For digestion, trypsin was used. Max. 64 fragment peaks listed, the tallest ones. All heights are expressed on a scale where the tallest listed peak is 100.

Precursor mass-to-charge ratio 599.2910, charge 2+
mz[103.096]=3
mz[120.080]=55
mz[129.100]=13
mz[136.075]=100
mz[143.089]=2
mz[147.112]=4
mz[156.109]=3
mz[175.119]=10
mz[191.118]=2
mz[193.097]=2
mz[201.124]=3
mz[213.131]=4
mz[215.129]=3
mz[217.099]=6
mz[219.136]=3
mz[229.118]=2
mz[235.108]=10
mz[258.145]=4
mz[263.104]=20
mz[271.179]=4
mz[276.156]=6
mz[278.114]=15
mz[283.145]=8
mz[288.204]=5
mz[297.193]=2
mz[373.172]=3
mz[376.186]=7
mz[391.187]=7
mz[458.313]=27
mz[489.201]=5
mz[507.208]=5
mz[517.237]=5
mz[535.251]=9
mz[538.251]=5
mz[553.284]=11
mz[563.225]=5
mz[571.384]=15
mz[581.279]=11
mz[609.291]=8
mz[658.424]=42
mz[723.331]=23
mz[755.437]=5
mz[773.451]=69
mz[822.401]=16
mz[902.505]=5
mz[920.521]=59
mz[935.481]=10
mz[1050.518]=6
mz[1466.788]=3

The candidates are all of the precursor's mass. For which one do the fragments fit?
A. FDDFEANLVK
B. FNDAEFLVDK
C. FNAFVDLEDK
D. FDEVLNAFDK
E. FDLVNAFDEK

Chosen: E (FDLVNAFDEK). Matched b and y ions: 4 for A, 2 for B, 3 for C, 4 for D and 11 for E.

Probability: 0.99
Fragment annotation:
- y1, 147.112
- y2, 276.156
- y3, 391.187
- y4, 538.251
- y5, 609.291
- y6, 723.331
- y7, 822.401
- y8, 935.481
- y9, 1050.518
- b2, 263.104
- b3, 376.186
- y2-H2O, 258.145
- y3-H2O, 373.172
- y9-NH3++, 517.237
- a2, 235.108
- immonium F, 120.080